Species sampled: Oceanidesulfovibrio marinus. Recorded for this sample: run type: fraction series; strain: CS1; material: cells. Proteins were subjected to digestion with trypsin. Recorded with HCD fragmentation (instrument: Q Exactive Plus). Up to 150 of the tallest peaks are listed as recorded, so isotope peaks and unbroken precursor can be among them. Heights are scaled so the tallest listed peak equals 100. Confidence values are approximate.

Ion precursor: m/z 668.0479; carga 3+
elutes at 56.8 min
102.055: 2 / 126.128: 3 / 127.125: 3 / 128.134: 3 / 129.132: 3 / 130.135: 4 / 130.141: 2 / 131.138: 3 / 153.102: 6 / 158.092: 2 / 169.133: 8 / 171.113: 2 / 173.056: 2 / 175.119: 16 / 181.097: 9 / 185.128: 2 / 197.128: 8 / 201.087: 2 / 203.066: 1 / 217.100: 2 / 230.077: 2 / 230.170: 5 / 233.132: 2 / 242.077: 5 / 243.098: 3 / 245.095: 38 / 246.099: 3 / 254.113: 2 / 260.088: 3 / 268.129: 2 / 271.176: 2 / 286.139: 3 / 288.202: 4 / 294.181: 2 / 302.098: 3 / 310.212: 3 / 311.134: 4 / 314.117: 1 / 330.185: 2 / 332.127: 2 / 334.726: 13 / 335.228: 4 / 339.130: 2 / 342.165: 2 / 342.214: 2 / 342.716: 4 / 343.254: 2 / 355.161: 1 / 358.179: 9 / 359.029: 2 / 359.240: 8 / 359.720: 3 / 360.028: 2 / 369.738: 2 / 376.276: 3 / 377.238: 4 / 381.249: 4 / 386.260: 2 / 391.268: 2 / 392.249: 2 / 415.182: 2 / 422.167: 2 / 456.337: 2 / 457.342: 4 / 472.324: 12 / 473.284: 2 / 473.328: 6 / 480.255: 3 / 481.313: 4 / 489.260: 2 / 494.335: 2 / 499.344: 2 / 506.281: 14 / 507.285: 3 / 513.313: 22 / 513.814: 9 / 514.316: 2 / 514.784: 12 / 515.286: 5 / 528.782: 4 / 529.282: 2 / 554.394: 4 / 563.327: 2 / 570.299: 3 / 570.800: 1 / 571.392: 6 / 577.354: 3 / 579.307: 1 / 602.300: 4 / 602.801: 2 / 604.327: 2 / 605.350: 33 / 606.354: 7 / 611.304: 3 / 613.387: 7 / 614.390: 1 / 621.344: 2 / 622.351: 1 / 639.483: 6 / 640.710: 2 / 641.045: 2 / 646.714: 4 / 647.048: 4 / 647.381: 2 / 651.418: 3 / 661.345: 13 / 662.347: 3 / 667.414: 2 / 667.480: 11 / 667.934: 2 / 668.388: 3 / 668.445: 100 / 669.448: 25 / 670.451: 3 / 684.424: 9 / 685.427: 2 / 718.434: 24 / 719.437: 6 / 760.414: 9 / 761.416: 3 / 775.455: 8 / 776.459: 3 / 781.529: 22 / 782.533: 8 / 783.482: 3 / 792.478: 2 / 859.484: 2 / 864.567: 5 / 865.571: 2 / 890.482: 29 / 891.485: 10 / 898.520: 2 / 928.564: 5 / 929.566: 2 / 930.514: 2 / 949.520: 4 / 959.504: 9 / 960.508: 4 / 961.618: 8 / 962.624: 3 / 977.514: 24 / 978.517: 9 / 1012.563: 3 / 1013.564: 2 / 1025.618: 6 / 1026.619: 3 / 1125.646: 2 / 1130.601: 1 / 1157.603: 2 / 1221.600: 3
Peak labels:
- 102.055: immonium E
- 126.128: reporter
- 127.125: reporter
- 128.134: reporter
- 129.132: reporter
- 130.135: reporter
- 130.141: reporter
- 131.138: reporter
- 158.092: y(1)-NH3
- 169.133: int. PV-CO
- 171.113: int. IG
- 173.056: int. GD
- 175.119: y(1)
- 185.128: int. IA
- 197.128: int. PV
- 203.066: int. DS
- 217.100: int. PM(ox)-CO
- 230.170: tag ion
- 242.077: int. GDS-H2O
- 245.095: int. PM(ox)
- 246.099: int. PM(ox) isotope
- 260.088: int. GDS
- 271.176: y(2)-NH3
- 286.139: int. IGD
- 288.202: y(2)
- 310.212: int. LPV
- 314.117: int. SPM(ox)-H2O
- 332.127: int. SPM(ox)
- 334.726: y(6)++
- 335.228: y(6)++ isotope
- 342.214: y(3)-NH3
- 358.179: int. PM(ox)L
- 359.240: y(3)
- 377.238: b(1)
- 381.249: int. PVIA
- 391.268: y(7)++
- 472.324: y(4)
- 473.328: y(4) isotope
- 481.313: y(9)-CH4SO++
- 494.335: int. PVIAL
- 506.281: b(2)
- 507.285: b(2) isotope
- 513.313: y(9)++
- 513.814: y(9)++ isotope
- 514.316: y(9)++ 2nd isotope
- 571.392: y(5)
- 577.354: a(3)
- 605.350: b(3)
- 606.354: b(3) isotope
- 646.714: precursor-CH4SO+++
- 647.048: precursor-CH4SO+++ isotope
- 647.381: precursor-CH4SO+++ 2nd isotope
- 651.418: y(6)-NH3
- 718.434: b(4)
- 719.437: b(4) isotope
- 775.455: b(5)
- 776.459: b(5) isotope
- 781.529: y(7)
- 782.533: y(7) isotope
- 864.567: y(8)-CH4SO
- 865.571: y(8)-CH4SO isotope
- 890.482: b(6)
- 891.485: b(6) isotope
- 928.564: y(8)
- 929.566: y(8) isotope
- 949.520: a(7)
- 959.504: b(7)-H2O
- 960.508: b(7)-H2O isotope
- 961.618: y(9)-CH4SO
- 962.624: y(9)-CH4SO isotope
- 977.514: b(7)
- 978.517: b(7) isotope
- 1025.618: y(9)
- 1026.619: y(9) isotope
- 1157.603: b(9)-CH4SO
- 1221.600: b(9)
Rank 1: (tmt)-FEVIGDSPM(ox)LPVIALR, very strong, 99%
Precursor error: +2.3 ppm | Intensity explained: 59% | Backbone bonds with an ion: 15 of 15 | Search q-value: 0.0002 | Order not shown by the fragments: none